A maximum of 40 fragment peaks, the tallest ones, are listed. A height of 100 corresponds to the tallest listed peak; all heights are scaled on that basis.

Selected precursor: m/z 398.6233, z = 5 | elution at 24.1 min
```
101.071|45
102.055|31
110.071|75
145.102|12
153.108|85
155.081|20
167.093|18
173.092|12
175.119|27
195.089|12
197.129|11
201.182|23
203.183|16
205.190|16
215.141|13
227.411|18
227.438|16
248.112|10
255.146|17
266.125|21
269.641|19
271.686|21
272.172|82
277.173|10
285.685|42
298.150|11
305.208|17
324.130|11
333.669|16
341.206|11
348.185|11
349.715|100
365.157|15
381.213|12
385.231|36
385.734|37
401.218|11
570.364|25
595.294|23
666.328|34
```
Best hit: K[+304.2054]HQALQAEIAGHEPR (tentative, 50%); alternatively [+304.2054]-KHQALQAEIAGHEPR (tentative, 45%)
The site of the modification is ambiguous.
What each peak is (best match): 101.071 -> immonium Q | 102.055 -> immonium E | 110.071 -> immonium H | 167.093 -> internal-GH-CO | 175.119 -> y(1)+ | 195.089 -> internal-GH | 255.146 -> y(2)-NH3+ | 266.125 -> internal-HQ | 269.641 -> y(4)++ | 272.172 -> y(2)+ | 277.173 -> b(2)-NH3++ | 285.685 -> b(2)++ | 298.150 -> y(5)++ | 324.130 -> internal-GHE | 333.669 -> y(6)++ | 341.206 -> b(3)-NH3++ | 349.715 -> b(3)++ | 381.213 -> y(7)-H2O++ | 385.231 -> b(4)++ | 401.218 -> y(3)+ | 570.364 -> b(2)+ | 595.294 -> y(5)+ | 666.328 -> y(6)+

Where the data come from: Sample source (organism): Capra hircus. Digest: trypsin. Data acquired on Q Exactive HF.